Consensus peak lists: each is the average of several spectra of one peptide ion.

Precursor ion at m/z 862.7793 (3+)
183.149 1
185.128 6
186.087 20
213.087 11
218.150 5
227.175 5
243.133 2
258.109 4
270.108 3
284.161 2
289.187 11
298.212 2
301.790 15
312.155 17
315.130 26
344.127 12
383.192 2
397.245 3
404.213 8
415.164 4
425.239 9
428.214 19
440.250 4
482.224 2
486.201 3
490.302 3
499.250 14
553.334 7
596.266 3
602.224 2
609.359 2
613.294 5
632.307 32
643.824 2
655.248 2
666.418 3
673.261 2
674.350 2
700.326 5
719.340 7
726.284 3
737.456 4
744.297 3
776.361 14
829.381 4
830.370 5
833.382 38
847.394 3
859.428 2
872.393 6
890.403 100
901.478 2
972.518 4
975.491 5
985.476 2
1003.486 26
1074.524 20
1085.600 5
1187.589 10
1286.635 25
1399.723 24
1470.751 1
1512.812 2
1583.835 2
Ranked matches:
* (cam)-GAELANSFKPDVIIALGGGSPMDAAK, highly likely
Monoisotopic mass: 2585.3159 Da
Share of listed intensity explained: 86%
From protein: Bifunctional aldehyde-alcohol dehydrogenase AdhE (adhE, P0A9Q7)
Species: Escherichia coli
Peak annotations: 185.128 (internal LA), 186.087 (b2+), 213.087 (internal PD), 218.150 (y2+), 227.175 (internal II), 243.133 (internal EL), 258.109 (internal DAA), 289.187 (y3+), 298.212 (internal IIA), 312.155 (internal PDV), 315.130 (b3+), 344.127 (internal PMD), 404.213 (y4+), 415.164 (internal PMDA), 425.239 (internal PDVI), 428.214 (b4+), 440.250 (internal KPDV), 486.201 (internal PMDAA), 499.250 (b5+), 596.266 (b6-NH3+), 609.359 (internal PDVIIA), 613.294 (b6+), 632.307 (y6+), 643.824 (b12++), 700.326 (b7+), 719.340 (y7+), 776.361 (y8+), 829.381 (b8-H2O+), 830.370 (b8-NH3+), 833.382 (y9+), 847.394 (b8+), 872.393 (y10-H2O+), 890.403 (y10+), 975.491 (b9+), 985.476 (y11-H2O+), 1003.486 (y11+), 1074.524 (y12+), 1286.635 (b12+), 1399.723 (b13+), 1512.812 (b14+), 1583.835 (b15+)

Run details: Organism(s): Escherichia coli. Peptide fragmentation: HCD.